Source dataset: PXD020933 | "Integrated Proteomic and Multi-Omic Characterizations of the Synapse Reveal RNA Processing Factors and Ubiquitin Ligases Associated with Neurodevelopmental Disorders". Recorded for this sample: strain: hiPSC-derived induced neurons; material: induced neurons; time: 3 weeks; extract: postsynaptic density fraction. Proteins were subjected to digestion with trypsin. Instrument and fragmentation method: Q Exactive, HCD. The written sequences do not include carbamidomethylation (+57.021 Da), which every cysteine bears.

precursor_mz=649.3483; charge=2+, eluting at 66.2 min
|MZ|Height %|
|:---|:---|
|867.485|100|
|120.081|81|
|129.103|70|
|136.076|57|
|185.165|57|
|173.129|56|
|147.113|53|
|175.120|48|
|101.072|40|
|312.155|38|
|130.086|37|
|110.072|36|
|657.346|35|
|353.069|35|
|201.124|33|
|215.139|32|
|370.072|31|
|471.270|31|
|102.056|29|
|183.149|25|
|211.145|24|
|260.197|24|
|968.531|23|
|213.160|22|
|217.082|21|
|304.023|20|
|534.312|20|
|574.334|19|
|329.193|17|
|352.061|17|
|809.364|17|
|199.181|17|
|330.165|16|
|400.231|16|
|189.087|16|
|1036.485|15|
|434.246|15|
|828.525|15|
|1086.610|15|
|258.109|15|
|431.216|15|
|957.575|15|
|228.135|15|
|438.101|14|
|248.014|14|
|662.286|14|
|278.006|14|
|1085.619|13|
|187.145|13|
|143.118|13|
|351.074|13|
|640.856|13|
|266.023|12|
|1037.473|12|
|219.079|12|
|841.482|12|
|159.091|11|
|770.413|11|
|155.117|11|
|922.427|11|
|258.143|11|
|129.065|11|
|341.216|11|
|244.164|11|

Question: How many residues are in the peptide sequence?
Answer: 12 residues.

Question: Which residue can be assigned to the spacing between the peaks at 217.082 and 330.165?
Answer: Difference 113.083, in line with leucine or isoleucine (L/I) (residue mass 113.084).

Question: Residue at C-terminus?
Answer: R, that is, arginine.

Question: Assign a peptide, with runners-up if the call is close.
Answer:
1. DTITPLWAAPGR	almost certain

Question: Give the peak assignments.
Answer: 159.09 -> imm. W, 175.12 -> y1, 189.09 -> a2, 217.08 -> b2, 312.16 -> b3-H2O, 329.19 -> y3, 330.17 -> b3, 400.23 -> y4, 431.22 -> b4, 434.25 -> y8++, 471.27 -> y5, 657.35 -> y6, 867.49 -> y8, 968.53 -> y9

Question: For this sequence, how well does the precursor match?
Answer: The calculated value is m/z 649.3486, and the resulting error is -0.5 ppm.

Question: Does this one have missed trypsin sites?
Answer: No missed cleavages.

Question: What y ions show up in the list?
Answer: y1, y3, y4, y5, y6, y8 and y9.